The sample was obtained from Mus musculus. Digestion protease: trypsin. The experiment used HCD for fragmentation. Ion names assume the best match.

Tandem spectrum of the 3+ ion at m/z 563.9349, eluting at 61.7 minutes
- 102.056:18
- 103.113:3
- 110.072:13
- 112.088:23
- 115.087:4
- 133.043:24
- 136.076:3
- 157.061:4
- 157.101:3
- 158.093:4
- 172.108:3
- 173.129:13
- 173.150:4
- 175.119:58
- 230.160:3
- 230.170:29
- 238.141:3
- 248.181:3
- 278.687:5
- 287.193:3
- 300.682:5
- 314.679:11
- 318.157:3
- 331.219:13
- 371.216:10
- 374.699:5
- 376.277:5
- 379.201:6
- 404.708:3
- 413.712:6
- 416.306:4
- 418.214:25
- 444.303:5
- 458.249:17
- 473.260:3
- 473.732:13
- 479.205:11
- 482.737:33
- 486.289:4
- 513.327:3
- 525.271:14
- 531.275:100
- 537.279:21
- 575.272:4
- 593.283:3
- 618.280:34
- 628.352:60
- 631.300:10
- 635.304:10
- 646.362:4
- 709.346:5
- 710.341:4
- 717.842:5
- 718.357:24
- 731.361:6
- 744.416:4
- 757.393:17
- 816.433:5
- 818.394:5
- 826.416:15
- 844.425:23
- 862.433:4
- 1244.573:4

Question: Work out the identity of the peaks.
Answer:
  175.119 y1
  238.141 y4^2+
  635.304 y5
  318.157 y5^2+
  374.699 y6^2+
  418.214 y7^2+
  482.737 y8^2+
  331.219 b1
  444.303 b2
  158.093 y1-NH3
  371.216 y3-NH3
  458.249 y4-NH3
  618.280 y5-NH3
  731.361 y6-NH3
  818.394 y7-NH3
  473.732 y8-H2O^2+
  631.300 y11-H3PO4^2+
  513.327 b3-H3PO4
  628.352 b4-H3PO4
  757.393 b5-H3PO4
  844.425 b6-H3PO4
  709.346 b11-H3PO4^2+
  416.306 a2
  531.275 prec-H3PO4^3+
  102.056 immonium E
  112.088 immonium R-NH3
  133.043 immonium C(cam)
  230.170 tag ion

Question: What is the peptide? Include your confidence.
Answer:
* [TMT6plex]-TLS[Phospho]DESLC[Carbamidomethyl]SGRR [0.98]

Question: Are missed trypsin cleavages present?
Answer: Missed cleavage count: 1; located after R11.

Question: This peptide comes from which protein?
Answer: Signal-induced proliferation-associated 1-like protein 3 (Sipa1l3, G3X9J0), residues 1536 to 1547.